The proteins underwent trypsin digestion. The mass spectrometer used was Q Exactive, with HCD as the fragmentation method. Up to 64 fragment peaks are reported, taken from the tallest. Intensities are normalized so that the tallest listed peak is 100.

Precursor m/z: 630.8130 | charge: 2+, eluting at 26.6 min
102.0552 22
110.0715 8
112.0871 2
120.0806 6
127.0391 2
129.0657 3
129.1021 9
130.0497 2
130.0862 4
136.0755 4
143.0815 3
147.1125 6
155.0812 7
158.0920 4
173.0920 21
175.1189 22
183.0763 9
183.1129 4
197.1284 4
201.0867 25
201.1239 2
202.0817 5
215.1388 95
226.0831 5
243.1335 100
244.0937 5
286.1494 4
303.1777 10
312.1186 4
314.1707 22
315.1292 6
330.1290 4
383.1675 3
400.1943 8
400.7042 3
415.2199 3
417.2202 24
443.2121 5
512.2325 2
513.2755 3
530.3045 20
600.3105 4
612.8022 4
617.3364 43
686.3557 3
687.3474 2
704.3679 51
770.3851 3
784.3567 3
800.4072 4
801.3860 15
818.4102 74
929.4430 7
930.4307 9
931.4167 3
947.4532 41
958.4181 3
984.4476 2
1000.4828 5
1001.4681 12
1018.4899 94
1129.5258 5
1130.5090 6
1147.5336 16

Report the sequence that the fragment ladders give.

Precursor at m/z 630.8130 and 2+, hence neutral mass 1259.611 Da.

The y ions, taken from the C-terminus, build up from water plus a proton (19.018):
y1 175.1189: +156.1011 = R
y2 303.1777: +128.0588 = Q
y3 417.2202: +114.0425 = N
y4 530.3045: +113.0843 = L/I
y5 617.3364: +87.0319 = S
y6 704.3679: +87.0315 = S
y7 818.4102: +114.0423 = N
y8 947.4532: +129.0430 = E
y9 1018.4899: +71.0367 = A
y10 1147.5336: +129.0437 = E
Subtract the last y ion from the whole peptide (MH+): 113.09 = L/I

b ions: N-terminus first, starting mass one proton (1.007):
b2 243.1335: +242.1262 = a gap consistent with E + L/I, or K + N
b3 314.1707: +71.0372 = A
b4 443.2121: +129.0414 = E

Peptide matched to the spectrum: LEAENSSLNQR, computed mass 1259.611 Da. Note that the steps do not separate L from I.

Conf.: 0.99
Peak annotations: [(102.0552, "Imm-E"), (112.0871, "Imm-R-NH3"), (158.0920, "y1-NH3"), (173.0920, "internal EA-CO"), (175.1189, "y1"), (183.0763, "internal EA-H2O"), (183.1129, "internal SL-H2O"), (201.0867, "internal EA"), (201.1239, "internal SL"), (202.0817, "internal NS"), (215.1388, "a2"), (226.0831, "internal EN-H2O"), (243.1335, "b2"), (244.0937, "internal EN"), (286.1494, "y2-NH3"), (303.1777, "y2"), (312.1186, "internal EAE-H2O"), (314.1707, "b3"), (315.1292, "internal AEN"), (330.1290, "internal EAE"), (400.1943, "y3-NH3"), (400.7042, "y7-H2O++"), (415.2199, "a4"), (417.2202, "y3"), (443.2121, "b4"), (513.2755, "y4-NH3"), (530.3045, "y4"), (600.3105, "y5-NH3"), (617.3364, "y5"), (686.3557, "y6-H2O"), (687.3474, "y6-NH3"), (704.3679, "y6"), (800.4072, "y7-H2O"), (801.3860, "y7-NH3"), (818.4102, "y7"), (929.4430, "y8-H2O"), (930.4307, "y8-NH3"), (947.4532, "y8"), (1000.4828, "y9-H2O"), (1001.4681, "y9-NH3"), (1018.4899, "y9"), (1129.5258, "y10-H2O"), (1130.5090, "y10-NH3"), (1147.5336, "y10")]